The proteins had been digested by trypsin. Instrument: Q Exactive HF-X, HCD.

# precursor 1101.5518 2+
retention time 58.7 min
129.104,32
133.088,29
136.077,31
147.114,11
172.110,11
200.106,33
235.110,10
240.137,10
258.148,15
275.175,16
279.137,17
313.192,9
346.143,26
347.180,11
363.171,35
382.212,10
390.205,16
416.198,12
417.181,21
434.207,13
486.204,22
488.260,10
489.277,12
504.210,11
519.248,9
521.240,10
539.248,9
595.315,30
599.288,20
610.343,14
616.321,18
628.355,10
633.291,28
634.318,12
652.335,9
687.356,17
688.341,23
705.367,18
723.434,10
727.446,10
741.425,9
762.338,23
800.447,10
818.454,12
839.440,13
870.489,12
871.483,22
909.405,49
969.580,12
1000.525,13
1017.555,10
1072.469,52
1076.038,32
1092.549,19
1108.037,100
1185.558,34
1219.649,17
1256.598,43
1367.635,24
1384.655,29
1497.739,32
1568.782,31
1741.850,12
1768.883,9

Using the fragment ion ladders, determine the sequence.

Since the precursor at m/z 1101.5518 has charge 2+, its neutral mass is 2201.089 Da.

y ladder, read from the C-terminal end, beginning with water plus a proton (19.018):
y1 147.114: +128.096 = K
y2 275.175: +128.061 = Q
y3 390.205: +115.030 = D
y4 519.248: +129.043 = E
y5 633.291: +114.043 = N
y6 762.338: +129.047 = E
y7 909.405: +147.067 = F
y8 1072.469: +163.064 = Y
y9 1185.558: +113.089 = L/I
y10 1256.598: +71.040 = A
y11 1384.655: +128.057 = Q
y12 1497.739: +113.084 = L/I
y13 1568.782: +71.043 = A
y15 1768.883: +200.101 = perhaps L/I + S, or T + V (order unknown)
What remains between the final y ion and the whole peptide (MH+)? 433.21 = a stretch that the mass alone does not identify

b-ion series, N-terminus onward, starting at 1.007 (a proton):
b2 200.106: +199.099 = perhaps A + Q (order unknown)
b3 363.171: +163.065 = Y
b4 434.207: +71.036 = A
b5 521.240: +87.033 = S
b6 634.318: +113.078 = L/I
b7 705.367: +71.049 = A
b8 818.454: +113.087 = L/I
b10 1017.555: +199.101 = perhaps A + Q (order unknown)

So far the sequence reads {199.099}YASLALQALYFENEDQK, with masses in place of the unread parts. L = Leu or Ile.

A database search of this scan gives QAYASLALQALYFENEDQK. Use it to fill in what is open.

Gap 199.099 -> QA (199.096)
Calculated mass 2201.064 Da; observed 2201.089 Da.

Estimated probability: 99%
Explained peaks: y1-H2O 129.104, imm. Y 136.077, y1 147.114, a2 172.110, b2 200.106, internal-AY 235.110, y2-NH3 258.148, y2 275.175, internal-ALQ 313.192, b3-NH3 346.143, b3 363.171, y3 390.205, b4-H2O 416.198, b4-NH3 417.181, b4 434.207, b5-NH3 504.210, y4 519.248, b5 521.240, b6-H2O 616.321, y5 633.291, b6 634.318, b7-H2O 687.356, b7-NH3 688.341, b7 705.367, y6 762.338, b8-H2O 800.447, b8 818.454, y7 909.405, b10-NH3 1000.525, b10 1017.555, y8 1072.469, prec-H2O^2+ 1092.549, y9 1185.558, y10 1256.598, y11-NH3 1367.635, y11 1384.655, y12 1497.739, y13 1568.782, y15 1768.883